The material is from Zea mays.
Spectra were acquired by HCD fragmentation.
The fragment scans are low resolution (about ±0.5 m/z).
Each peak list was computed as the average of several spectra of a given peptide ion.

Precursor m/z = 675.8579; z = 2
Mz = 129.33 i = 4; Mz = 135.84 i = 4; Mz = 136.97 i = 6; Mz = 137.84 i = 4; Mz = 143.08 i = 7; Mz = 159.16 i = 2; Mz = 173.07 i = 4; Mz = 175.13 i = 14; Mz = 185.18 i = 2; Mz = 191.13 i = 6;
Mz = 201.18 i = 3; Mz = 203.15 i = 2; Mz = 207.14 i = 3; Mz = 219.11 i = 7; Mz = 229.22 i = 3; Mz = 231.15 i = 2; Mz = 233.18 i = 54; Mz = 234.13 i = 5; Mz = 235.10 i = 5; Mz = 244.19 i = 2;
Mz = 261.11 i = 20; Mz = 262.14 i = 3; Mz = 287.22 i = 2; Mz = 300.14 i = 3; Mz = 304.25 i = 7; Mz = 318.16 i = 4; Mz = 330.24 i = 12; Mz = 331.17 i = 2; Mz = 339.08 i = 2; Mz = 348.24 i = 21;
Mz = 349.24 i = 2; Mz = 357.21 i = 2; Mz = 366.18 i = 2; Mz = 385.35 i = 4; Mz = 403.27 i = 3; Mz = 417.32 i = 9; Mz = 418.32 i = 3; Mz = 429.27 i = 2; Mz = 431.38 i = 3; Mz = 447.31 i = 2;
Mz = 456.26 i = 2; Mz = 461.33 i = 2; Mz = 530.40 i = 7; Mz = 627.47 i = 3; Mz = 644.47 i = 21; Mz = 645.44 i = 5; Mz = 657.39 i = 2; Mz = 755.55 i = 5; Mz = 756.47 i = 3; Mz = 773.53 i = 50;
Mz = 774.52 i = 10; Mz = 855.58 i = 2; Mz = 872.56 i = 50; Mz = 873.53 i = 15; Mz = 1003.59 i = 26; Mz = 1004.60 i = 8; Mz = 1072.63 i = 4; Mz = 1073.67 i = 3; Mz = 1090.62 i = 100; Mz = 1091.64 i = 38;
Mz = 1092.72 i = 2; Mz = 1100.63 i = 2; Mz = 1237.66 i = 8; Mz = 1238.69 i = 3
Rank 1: LFSMVENLLER
Match probability: 99%
Modifications: none | Calculated mass: 1349.7013 Da | Intensity explained: 81% | Order taken from the database: none
Ions assigned:
175.13  y1
304.25  y2
417.32  y3
530.40  y4
644.47  y5
773.53  y6
872.56  y7
1003.59  y8
1090.62  y9
1237.66  y10
261.11  b2
348.24  b3
287.22  y2-NH3
627.47  y5-NH3
755.55  y6-H2O
855.58  y7-NH3
1072.63  y9-H2O
244.19  b2-NH3
330.24  b3-H2O
461.33  b4-H2O
233.18  a2
418.32  y3 iso1
645.44  y5 iso1
774.52  y6 iso1
873.53  y7 iso1
1004.60  y8 iso1
1091.64  y9 iso1
1238.69  y10 iso1